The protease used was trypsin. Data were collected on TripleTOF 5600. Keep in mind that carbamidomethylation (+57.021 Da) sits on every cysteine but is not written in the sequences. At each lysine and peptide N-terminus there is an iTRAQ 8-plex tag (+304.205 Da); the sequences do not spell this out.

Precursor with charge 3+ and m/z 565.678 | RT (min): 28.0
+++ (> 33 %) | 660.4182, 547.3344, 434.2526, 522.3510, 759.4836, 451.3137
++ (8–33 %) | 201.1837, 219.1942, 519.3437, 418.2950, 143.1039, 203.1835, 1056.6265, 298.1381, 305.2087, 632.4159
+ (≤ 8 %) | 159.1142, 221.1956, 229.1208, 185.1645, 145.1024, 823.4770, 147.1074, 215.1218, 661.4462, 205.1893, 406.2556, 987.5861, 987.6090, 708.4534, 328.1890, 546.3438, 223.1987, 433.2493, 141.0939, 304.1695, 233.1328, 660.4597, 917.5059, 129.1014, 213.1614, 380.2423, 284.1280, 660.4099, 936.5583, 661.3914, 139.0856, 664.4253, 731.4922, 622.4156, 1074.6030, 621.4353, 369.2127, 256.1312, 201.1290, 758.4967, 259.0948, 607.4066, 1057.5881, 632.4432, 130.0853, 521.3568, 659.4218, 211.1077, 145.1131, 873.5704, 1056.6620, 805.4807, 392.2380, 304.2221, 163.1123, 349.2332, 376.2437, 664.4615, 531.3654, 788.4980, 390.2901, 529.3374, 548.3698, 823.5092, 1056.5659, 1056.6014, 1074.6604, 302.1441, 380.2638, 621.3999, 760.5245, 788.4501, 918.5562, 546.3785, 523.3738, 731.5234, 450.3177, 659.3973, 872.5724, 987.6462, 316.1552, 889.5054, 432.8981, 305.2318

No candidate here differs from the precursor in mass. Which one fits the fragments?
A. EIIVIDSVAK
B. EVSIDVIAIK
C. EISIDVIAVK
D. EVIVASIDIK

EIIVIDSVAK, choice A.

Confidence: secure, 99%
Peak identities: y1 451.3137, y2 522.3510, y4 708.4534, y5 823.4770, y6 936.5583, b1 434.2526, b2 547.3344, b3 660.4182, b4 759.4836, b5 872.5724, b6 987.6090, y5-H2O 805.4807, y6-H2O 918.5562, b7-H2O 1056.6265, a1 406.2556, a2 519.3437, a3 632.4159, a4 731.4922, internal-IV-CO 185.1645, internal-IV 213.1614, internal-ID 229.1208, internal-VID 328.1890, intact tag 305.2087